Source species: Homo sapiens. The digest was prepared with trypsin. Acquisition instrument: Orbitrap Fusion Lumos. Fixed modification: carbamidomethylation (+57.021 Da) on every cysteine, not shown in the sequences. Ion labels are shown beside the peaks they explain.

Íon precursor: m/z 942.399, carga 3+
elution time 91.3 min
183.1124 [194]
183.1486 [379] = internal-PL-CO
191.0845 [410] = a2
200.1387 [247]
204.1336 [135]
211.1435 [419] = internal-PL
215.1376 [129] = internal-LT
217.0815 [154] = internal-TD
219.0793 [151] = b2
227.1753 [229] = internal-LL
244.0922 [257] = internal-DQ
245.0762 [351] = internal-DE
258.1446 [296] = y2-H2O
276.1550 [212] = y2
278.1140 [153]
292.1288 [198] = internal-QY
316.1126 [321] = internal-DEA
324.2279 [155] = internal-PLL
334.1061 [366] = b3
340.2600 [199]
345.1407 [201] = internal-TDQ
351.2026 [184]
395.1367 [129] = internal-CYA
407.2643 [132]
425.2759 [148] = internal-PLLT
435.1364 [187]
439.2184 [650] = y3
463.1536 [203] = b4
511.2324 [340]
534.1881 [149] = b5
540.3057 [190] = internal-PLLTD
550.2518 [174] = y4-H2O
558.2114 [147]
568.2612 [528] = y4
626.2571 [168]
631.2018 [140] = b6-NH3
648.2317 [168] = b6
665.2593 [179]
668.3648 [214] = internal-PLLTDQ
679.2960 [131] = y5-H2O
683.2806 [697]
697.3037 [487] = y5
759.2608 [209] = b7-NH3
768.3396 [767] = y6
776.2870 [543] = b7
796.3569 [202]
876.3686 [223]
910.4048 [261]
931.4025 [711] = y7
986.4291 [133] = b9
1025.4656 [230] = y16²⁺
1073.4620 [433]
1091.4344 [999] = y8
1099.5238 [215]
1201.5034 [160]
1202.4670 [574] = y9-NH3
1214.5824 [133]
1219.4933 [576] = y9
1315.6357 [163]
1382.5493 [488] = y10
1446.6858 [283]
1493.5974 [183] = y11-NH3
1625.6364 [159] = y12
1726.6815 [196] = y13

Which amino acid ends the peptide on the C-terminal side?
Lysine, written K.

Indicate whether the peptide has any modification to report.
No.

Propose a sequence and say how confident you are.
SMDEANQPLLTDQYQCYAEEYEK
Confidence in the match: 99%